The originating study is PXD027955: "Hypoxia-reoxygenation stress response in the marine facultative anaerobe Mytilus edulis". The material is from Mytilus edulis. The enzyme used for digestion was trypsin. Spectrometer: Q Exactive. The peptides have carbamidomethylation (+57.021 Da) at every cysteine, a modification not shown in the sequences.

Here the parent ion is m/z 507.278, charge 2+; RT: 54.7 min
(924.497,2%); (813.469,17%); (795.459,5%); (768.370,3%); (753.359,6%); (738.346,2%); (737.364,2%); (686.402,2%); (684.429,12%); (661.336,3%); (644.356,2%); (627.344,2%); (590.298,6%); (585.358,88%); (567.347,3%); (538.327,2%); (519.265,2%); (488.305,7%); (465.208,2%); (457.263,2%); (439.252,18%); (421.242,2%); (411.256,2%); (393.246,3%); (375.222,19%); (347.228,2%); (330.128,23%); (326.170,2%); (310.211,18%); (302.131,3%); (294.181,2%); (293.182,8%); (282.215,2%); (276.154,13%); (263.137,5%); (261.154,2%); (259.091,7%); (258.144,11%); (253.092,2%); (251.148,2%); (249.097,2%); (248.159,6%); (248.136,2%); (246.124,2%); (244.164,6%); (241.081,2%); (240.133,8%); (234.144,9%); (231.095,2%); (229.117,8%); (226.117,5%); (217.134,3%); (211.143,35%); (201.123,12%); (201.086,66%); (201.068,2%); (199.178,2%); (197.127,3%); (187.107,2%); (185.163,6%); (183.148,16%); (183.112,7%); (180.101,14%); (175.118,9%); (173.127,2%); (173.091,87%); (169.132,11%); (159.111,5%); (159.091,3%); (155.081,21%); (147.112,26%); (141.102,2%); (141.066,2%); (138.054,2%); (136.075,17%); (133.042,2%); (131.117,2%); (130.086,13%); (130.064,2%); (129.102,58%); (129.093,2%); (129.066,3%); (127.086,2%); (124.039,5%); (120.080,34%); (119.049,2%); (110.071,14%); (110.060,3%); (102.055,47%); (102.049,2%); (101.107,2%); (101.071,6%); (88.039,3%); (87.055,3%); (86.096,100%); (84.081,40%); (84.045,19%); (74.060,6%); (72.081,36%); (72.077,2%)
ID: AEEVPLVEK
Confidence: 0.99
PTMs: none
Chemical formula: C45H76N10O16
Precursor neutral mass: 1012.541 Da
Residues whose order the peaks leave open: A1-E2
Ion assignments: imm. L/I at 86.10, y5 at 585.36, a2 at 173.09, b2 at 201.09, y1-18 at 129.10, imm. E at 102.06, imm. K-17 at 84.08, imm. V at 72.08, internal-PL at 211.14, y1 at 147.11, b3 at 330.13, y3 at 375.22, imm. E-18 at 84.05, internal-VPL at 310.21, internal-EVPL at 439.25, y7 at 813.47, internal-PL-28 at 183.15, y1-17 at 130.09, y2 at 276.15, y6 at 684.43, internal-EV-28 at 201.12, internal-VP-28 at 169.13, y2-18 at 258.14, internal-EV at 229.12, y5^2+ at 293.18, y4 at 488.31, internal-EE at 259.09, y7-18 at 795.46, y5-18 at 567.35, a3 at 302.13, internal-VP at 197.13, internal-EVP at 326.17, imm. K at 101.11, internal-EE-18 at 241.08, internal-EE-28 at 231.10, y8-18 at 924.50